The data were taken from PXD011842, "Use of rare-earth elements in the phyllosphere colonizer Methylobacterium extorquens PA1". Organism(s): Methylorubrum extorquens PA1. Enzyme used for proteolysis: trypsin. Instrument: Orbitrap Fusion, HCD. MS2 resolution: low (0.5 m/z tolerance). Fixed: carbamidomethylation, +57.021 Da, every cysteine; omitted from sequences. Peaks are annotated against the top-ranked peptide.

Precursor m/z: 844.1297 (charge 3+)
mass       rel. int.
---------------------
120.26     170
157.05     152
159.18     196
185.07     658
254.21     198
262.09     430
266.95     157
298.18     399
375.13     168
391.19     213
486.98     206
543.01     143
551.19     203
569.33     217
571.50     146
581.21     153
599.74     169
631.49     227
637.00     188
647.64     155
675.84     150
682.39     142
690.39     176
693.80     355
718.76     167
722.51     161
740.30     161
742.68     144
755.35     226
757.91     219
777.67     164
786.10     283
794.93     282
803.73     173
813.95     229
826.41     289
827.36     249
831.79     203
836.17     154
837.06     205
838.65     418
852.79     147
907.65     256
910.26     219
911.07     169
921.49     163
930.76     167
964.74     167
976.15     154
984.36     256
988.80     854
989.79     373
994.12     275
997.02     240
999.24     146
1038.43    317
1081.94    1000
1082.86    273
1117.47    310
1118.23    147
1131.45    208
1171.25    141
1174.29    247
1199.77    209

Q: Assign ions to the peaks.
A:
y19²⁺ 1081.94
y17²⁺ 988.80
b2 185.07
y2 262.09
b3 298.18
y12²⁺ 693.80
y18²⁺ 1038.43
y20²⁺ 1117.47
y14²⁺ 813.95
y13²⁺ 757.91
y3 391.19
y11²⁺ 637.00
a7 690.39
a2 or y1-H2O 157.05

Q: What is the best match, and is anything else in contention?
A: AILASVYEGLQLPMDLGLRVESR, 0.99

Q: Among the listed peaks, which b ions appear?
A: b2 and b3.

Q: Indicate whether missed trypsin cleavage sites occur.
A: The missed-cleavage count is 1, with no cut after R19.

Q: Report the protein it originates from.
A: enoyl-CoA hydratase (BK022_15555, A0A1S1P2N7), residues 266 to 288; the same sequence is also encoded elsewhere (other genes: 2).